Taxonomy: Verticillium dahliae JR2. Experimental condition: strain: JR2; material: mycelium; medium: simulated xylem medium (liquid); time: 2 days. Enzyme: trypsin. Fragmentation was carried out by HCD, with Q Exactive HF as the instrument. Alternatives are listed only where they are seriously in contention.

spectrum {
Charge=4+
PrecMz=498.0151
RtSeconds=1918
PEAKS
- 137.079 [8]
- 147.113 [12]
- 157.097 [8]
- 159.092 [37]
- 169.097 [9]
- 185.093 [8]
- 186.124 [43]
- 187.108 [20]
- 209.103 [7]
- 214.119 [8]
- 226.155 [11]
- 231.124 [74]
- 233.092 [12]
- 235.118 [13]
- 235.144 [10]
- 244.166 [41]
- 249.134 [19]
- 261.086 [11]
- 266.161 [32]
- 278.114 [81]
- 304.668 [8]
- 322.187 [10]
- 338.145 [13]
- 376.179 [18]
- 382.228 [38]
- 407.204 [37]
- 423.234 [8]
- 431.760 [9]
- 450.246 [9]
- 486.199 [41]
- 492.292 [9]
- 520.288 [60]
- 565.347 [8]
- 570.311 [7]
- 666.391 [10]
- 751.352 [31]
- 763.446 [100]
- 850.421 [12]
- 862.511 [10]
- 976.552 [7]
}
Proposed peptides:
#1 KHPSWDVYNVPTHALPK [99%]
Chemical formula: C93H137N25O24
Explained intensity: 81%
Source protein: Uncharacterized protein (VDGE_07791, A0A444RML8)
Position in protein: 16-32
Observed mass: 1988.031 Da
Peak assignments: 147.113 (y1+), 157.097 (int. PS-CO), 159.092 (imm. W), 185.093 (int. PS), 186.124 (int. NV-CO), 209.103 (int. HA), 214.119 (int. NV), 226.155 (y2-H2O+), 235.118 (int. HP), 244.166 (y2+), 249.134 (b2-NH3+), 266.161 (b2+), 278.114 (int. YN), 322.187 (int. HAL), 376.179 (b6++), 382.228 (y7++), 407.204 (int. PTHA), 423.234 (int. THAL), 431.760 (y8++), 450.246 (b4+), 486.199 (int. PSWD), 520.288 (int. PTHAL), 565.347 (y5+), 570.311 (y10++), 666.391 (y6+), 751.352 (b6+), 763.446 (y7+), 850.421 (b7+), 862.511 (y8+), 976.552 (y9+)